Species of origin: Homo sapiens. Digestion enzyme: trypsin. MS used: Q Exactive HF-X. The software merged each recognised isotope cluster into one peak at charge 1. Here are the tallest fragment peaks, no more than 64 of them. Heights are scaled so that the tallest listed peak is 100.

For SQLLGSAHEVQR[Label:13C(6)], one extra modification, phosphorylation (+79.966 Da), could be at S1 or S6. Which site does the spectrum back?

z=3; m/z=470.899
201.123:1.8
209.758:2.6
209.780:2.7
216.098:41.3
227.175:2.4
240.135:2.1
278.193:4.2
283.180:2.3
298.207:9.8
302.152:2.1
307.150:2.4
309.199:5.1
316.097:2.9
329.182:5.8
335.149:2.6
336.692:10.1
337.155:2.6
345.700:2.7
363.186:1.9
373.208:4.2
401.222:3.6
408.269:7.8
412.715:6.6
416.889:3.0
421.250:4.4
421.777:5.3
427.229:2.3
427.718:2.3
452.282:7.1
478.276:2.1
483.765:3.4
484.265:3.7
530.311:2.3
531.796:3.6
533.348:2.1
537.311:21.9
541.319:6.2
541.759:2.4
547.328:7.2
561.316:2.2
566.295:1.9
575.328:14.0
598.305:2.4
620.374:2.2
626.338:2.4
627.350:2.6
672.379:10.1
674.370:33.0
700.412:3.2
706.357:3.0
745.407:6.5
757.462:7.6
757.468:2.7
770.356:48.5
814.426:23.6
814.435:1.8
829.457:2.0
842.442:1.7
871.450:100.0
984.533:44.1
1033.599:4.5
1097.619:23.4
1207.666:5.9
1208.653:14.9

Placement on S6 fits b_2 at 216.098, y_9(2+) at 541.759 and y_10(2+) at 598.305; placement on S1 does not. The modification is located at S6, i.e. SQLLGS[Phospho]AHEVQR[Label:13C(6)].

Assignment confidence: 99%
Identified fragments: 309.20 y_2, 408.27 y_3, 537.31 y_4, 674.37 y_5, 745.41 y_6, 373.21 y_6(2+), 541.76 y_9(2+), 598.31 y_10(2+), 216.10 b_2, 329.18 b_3, 814.43 y_7-H3PO4, 871.45 y_8-H3PO4, 984.53 y_9-H3PO4, 1097.62 y_10-H3PO4, 227.18 LL internal